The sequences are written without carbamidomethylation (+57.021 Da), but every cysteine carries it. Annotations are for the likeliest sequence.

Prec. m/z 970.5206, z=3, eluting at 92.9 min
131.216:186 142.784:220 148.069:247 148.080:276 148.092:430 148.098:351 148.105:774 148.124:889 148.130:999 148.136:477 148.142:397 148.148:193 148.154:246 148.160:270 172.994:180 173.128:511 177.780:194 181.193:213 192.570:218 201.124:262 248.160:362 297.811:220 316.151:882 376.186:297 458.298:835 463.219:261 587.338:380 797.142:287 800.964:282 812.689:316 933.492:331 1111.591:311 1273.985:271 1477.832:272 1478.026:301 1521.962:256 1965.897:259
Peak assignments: y2 +TK = 248.160, y4 +PL = 458.298, y5 +E = 587.338, y16(2+) = 933.492, b2 +SL = 201.124, b3 +D = 316.151, b4 +F = 463.219, y10-H2O = 1111.591, a2 = 173.128, int(LDF) = 376.186
Proposed peptide: SLDFLIELLHKDQLDETVNVEPLTK
Probability: 0.90
Modifications: none
Formula: C131H213N31O43
Calculated monoisotopic mass: 2908.5434 Da
Error: -1.2 ppm
Intensity explained: 32%
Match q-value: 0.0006
Precursor neutral mass: 2908.540 Da

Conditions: Sample: Homo sapiens. Structural study of the dynactin complex combining cryo-EM with crosslinking mass spectrometry to build models of the shoulder and pointed end. Purified dynactin was crosslinked with BS3, digested, and crosslinked peptides were enriched by strong cation exchange and size exclusion chromatography fractionation before LC-MS/MS; crosslinks support subunit assignment. Recorded for this sample: run type: fraction series; material: purified dynactin complex from brain; treatment: BS3 crosslinking; dose: 1.5 mM BS3; time: 2 hours crosslinking at 4 °C; extract: strong cation exchange crosslink enrichment; fraction: SCX fractions 22-23. The proteins had been digested by trypsin. MS used: Orbitrap Fusion Lumos.